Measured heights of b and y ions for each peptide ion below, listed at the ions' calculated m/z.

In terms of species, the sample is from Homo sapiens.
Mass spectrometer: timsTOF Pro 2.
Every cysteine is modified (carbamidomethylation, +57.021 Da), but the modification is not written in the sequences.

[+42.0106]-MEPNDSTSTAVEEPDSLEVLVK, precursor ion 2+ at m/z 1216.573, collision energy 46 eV
359.2653 32 y3
458.3337 61 y4
587.3763 12 y5
629.2236 27 b5
700.4603 44 y6
716.2556 100 b6
787.4924 13 y7
817.3033 62 b7
904.3353 12 b8
999.5721 78 y9
1005.3830 76 b9
1076.4200 93 b10
1128.6146 61 y10
1175.4885 16 b11
1257.6572 92 y11
1304.5311 14 b12
1356.7257 88 y12
1427.7628 71 y13
1433.5737 38 b13
1528.8104 24 y14

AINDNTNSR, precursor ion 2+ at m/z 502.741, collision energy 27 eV
299.1714 21 b3
477.2416 34 y4
528.2413 42 b5
591.2845 86 y5
629.2889 21 b6
706.3115 30 y6
820.3544 100 y7
830.3639 33 b8

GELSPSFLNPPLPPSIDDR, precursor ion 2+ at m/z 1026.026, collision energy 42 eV
387.1874 75 b4
571.2722 37 b6
718.3406 33 b7
799.3945 41 y7
831.4247 77 b8
945.4677 14 b9
1009.5313 81 y9
1106.5841 64 y10
1139.5731 32 b11
1220.6270 100 y11

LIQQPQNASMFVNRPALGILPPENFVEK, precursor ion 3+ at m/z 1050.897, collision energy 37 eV
227.1754 64 b2
355.2340 78 b3
480.2453 61 y8 2+
483.2926 100 b4
536.7873 67 y9 2+
814.4223 61 b14 2+
840.4776 28 y15 2+
862.4305 38 y7
893.4839 23 b8
897.4991 76 y16 2+
947.0333 57 y17 2+
955.0093 39 b17 2+
959.4833 60 y8
983.5200 72 b18 2+
1040.0620 45 b19 2+
1072.5674 39 y9
1096.6041 37 b20 2+
1242.6729 69 y11
1334.6995 31 y24 2+
1398.7288 23 y25 2+
1462.7581 17 y26 2+
1523.8468 8 y14

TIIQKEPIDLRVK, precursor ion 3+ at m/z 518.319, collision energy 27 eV
402.2823 10 y3
405.7396 14 b7 2+
420.7687 2 y7 2+
485.2900 9 y8 2+
515.3664 11 y4
549.3375 10 y9 2+
584.3766 10 b5
613.3668 38 y10 2+
630.3933 14 y5
669.9088 100 y11 2+
713.4192 11 b6
726.4509 11 y12 2+
743.4774 27 y6
840.5302 40 y7
969.5728 5 y8
1097.6677 12 y9
1225.7263 16 y10

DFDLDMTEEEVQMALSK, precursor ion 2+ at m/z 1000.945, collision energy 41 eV
234.1448 65 y2
347.2289 24 y3
378.1296 52 b3
549.3065 73 y5
606.2406 58 b5
677.3651 59 y6
737.2811 23 b6
838.3287 30 b7
905.4761 100 y8
1034.5187 49 y9
1096.4139 30 b9
1163.5613 28 y10
1225.4565 19 b10
1264.6089 26 y11
1395.6494 22 y12
1510.6764 28 y13

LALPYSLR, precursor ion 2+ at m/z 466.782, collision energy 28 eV
288.2030 8 y2
538.2984 11 y4
635.3511 100 y5
748.4352 14 y6
819.4723 8 y7

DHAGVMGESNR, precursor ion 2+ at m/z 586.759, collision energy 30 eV
253.0931 38 b2
324.1302 31 b3
376.1939 10 y3
381.1517 19 b4
480.2201 24 b5
505.2365 3 y4
562.2579 12 y5
611.2606 24 b6
693.2985 70 y6
792.3669 23 y7
849.3883 42 y8
920.4254 100 y9
998.3996 9 b10

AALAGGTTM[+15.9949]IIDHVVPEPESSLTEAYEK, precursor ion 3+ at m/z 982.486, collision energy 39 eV
256.1656 16 b3
276.1554 6 y2
327.2027 14 b4
384.2242 10 b5
439.2187 2 y3
441.2456 5 b6
510.2558 6 y4
514.2507 2 y9 2+
542.2933 9 b7
627.2985 20 y11 2+
634.8188 10 b13 2+
639.2985 5 y5
643.3409 9 b8
684.3530 50 b14 2+
733.8872 100 b15 2+
740.3461 98 y6
782.4136 5 b16 2+
789.8803 12 y14 2+
790.3763 11 b9
839.4146 2 y15 2+
846.9349 15 b17 2+
853.4302 4 y7
895.4613 3 b18 2+
903.4604 4 b10
907.9440 1 y16 2+
940.4622 2 y8
959.9826 4 b19 2+
965.4575 4 y17 2+
1003.4986 7 b20 2+
1016.5445 2 b11
1021.9995 3 y18 2+
1027.4943 7 y9
1047.0146 3 b21 2+
1078.5415 4 y19 2+
1103.5566 4 b22 2+
1131.5714 1 b12
1152.0592 6 y20 2+
1154.0804 3 b23 2+
1156.5369 4 y10
1202.5830 4 y21 2+
1218.6018 4 b24 2+
1253.1069 7 y22 2+
1253.5896 13 y11
1254.1204 4 b25 2+
1268.6304 4 b13
1281.6177 9 y23 2+
1310.1284 15 y24 2+
1335.6520 4 b26 2+
1345.6470 17 y25 2+
1367.6987 3 b14
1382.6322 6 y12
1402.1890 2 y26 2+
1437.7075 2 y27 2+
1466.7672 8 b15
1479.6849 18 y13
1578.7534 3 y14
1692.8625 1 b17

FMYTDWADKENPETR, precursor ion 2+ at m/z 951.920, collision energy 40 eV
279.1162 18 b2
502.2620 92 y4
616.3049 45 y5
658.2542 92 b5
745.3475 63 y6
873.4424 73 y7
915.3705 87 b7
988.4694 84 y8
1030.3975 40 b8
1059.5065 18 y9
1245.5858 100 y10

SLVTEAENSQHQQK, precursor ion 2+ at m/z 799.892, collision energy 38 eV
300.1918 99 b3
401.2395 34 b4
403.2299 77 y3
530.2820 58 b5
540.2889 41 y4
601.3192 30 b6
668.3475 58 y5
730.3618 57 b7
755.3795 72 y6
844.4047 100 b8
869.4224 53 y7
998.4650 50 y8
1059.4952 52 b10
1069.5021 91 y9
1196.5542 14 b11
1198.5447 13 y10
1299.5924 33 y11
1398.6608 28 y12

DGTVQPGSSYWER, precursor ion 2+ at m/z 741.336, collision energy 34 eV
274.1034 14 b3
304.1616 8 y2
373.1718 11 b4
490.2408 9 y3
501.2303 18 b5
598.2831 14 b6
653.3042 12 y4
655.3046 8 b7
740.3362 28 y5
742.3366 24 b8
827.3682 12 y6
829.3687 9 b9
884.3897 19 y7
981.4424 100 y8
1109.5011 20 y9
1178.5112 2 b11
1208.5695 6 y10

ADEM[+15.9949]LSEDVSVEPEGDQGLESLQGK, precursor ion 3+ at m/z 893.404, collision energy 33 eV
532.3090 38 y5
576.2334 70 b5
661.3515 54 y6
679.3333 100 y13 2+
792.3080 51 b7
836.9048 54 y16 2+
959.5156 29 y9
1006.4034 65 b9
1131.5641 84 y11
1192.5038 67 b11
1260.6067 32 y12
1357.6594 29 y13

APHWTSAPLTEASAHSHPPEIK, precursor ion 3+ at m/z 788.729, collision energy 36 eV
306.1561 55 b3
492.2354 54 b4
583.3450 65 y5
587.3042 100 y11 2+
593.2831 29 b5
751.3522 51 b7
807.4359 27 y7
886.4523 32 y17 2+
891.4213 87 b17 2+
936.9761 44 y18 2+
1030.0157 91 y19 2+
1098.5453 35 y20 2+
1102.5640 82 y10